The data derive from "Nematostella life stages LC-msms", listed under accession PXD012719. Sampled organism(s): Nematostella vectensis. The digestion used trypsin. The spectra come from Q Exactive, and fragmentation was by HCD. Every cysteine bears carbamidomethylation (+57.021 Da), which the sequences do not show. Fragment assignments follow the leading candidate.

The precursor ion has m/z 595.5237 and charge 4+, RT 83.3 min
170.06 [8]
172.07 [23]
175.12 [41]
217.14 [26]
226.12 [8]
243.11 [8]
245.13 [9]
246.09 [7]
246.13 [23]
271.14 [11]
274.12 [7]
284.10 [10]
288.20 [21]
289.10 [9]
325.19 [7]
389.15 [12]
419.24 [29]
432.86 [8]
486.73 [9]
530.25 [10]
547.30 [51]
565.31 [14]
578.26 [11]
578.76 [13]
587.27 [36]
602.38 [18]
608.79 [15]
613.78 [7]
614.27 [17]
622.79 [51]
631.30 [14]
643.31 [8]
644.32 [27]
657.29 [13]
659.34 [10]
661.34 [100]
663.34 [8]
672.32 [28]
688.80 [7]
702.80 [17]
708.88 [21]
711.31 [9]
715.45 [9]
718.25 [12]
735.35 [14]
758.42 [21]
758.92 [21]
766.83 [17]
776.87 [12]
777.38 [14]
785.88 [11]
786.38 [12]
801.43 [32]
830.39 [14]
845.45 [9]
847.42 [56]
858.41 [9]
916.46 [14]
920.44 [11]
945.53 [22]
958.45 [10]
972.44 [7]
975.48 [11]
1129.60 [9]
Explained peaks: no ion series assigned
What it could be: no reliable match
Observed mass: 2378.066 Da